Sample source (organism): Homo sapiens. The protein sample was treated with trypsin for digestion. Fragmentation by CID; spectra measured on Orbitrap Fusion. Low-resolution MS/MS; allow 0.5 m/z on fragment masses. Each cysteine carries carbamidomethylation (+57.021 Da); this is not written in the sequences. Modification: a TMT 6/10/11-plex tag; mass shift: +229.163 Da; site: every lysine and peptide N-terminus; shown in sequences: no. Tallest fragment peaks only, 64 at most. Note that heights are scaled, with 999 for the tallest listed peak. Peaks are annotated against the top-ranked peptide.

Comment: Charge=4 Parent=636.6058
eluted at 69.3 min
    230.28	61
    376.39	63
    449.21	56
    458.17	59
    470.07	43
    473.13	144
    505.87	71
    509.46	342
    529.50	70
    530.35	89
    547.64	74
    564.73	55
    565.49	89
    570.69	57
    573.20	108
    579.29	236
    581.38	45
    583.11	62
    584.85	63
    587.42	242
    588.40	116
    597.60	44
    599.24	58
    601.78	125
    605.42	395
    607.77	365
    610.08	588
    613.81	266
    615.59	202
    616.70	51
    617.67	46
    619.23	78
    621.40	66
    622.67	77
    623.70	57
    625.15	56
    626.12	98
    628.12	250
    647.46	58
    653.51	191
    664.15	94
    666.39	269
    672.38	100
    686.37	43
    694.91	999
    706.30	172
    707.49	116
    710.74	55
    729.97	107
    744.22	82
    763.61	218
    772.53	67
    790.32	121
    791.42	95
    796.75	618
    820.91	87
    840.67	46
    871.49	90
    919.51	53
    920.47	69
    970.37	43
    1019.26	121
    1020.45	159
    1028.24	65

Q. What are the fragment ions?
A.
* 376.39 = y1
* 473.13 = y4 2+ or y2-NH3
* 509.46 = y9 3+
* 529.50 = y5 2+
* 587.42 = y3
* 588.40 = y3 isotope
* 607.77 = b9 2+
* 664.15 = b10 2+
* 694.91 = y8 2+
* 706.30 = b4
* 744.22 = b11 2+
* 820.91 = y10 2+
* 871.49 = y11 2+
* 919.51 = y12 2+
* 1019.26 = b7 or b14-NH3 2+

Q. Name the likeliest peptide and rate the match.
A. QYNAPTDHGLCIKPNK (confidence 0.99)

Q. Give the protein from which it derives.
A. Growth factor receptor-bound protein 10 (GRB10, Q13322), residues 353 to 368.

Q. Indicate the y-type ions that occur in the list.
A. y1, y3, y5, y8, y9, y10, y11 and y12.

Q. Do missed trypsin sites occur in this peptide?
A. Missed sites: 0.